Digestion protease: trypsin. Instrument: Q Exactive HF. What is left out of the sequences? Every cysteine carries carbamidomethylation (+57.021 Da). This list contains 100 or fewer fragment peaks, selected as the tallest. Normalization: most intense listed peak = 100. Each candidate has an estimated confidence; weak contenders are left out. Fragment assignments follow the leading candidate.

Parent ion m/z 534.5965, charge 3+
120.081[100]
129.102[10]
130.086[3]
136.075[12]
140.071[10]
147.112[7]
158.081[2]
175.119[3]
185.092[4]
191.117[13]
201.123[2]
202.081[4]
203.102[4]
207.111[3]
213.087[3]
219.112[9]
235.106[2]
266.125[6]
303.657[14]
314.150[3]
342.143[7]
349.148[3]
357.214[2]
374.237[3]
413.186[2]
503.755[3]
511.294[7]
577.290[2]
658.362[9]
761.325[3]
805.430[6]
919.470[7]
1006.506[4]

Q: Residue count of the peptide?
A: 13 amino acid residues.

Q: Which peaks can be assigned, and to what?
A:
* 147.112 = y1 +K
* 374.237 = y3 +QV
* 511.294 = y4 +H
* 658.362 = y5 +F
* 805.430 = y6 +F
* 919.470 = y7 +N
* 1006.506 = y8 +S
* 503.755 = y8^2
* 577.290 = y9^2 +F
* 129.102 = y1-H2O
* 130.086 = y1-NH3
* 357.214 = y3-NH3
* 213.087 = b2-H2O
* 203.102 = a2
* 191.117 = FA-CO internal
* 202.081 = SN internal
* 207.111 = FS-CO internal
* 219.112 = FA internal
* 235.106 = FS internal
* 266.125 = HQ internal
* 349.148 = FSN internal
* 413.186 = FHQ internal
* 120.081 = Imm-F

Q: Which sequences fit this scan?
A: ETFAFSNFFHQVK
Conf.: 99%

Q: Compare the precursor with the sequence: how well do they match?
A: With a calculated m/z of 534.5964, the error comes to +0.2 ppm.

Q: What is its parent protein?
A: LTA synthase family protein (IGS65_004215, A0AAX1K4M8), residues 294 to 306.

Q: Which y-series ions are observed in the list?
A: y1, y3, y4, y5, y6, y7, y8 and y9.